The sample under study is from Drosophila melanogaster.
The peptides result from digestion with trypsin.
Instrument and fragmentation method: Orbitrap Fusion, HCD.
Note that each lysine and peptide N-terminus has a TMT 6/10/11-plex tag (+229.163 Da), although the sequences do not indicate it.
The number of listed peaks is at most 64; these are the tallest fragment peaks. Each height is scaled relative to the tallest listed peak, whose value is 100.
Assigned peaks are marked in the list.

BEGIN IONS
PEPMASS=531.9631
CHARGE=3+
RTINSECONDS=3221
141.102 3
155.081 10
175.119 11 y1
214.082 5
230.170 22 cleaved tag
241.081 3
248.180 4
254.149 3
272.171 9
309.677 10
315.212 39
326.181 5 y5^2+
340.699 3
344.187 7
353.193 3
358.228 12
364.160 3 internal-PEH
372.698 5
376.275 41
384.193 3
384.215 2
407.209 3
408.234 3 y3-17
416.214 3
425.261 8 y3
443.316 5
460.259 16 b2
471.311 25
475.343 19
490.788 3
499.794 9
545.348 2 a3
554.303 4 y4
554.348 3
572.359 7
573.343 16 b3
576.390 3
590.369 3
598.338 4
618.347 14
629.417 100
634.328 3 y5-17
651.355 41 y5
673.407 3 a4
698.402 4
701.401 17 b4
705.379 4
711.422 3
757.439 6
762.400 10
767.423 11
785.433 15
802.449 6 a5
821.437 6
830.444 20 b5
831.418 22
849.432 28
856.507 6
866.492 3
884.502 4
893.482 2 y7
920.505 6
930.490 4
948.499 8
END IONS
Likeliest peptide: TELQEIPEHLR (secure)
PTMs: only the fixed ones; Chemical formula: C67[13C]4H117N18[15N]O22; Calculated mass: 1592.8725 Da; Precursor neutral mass: 1592.867 Da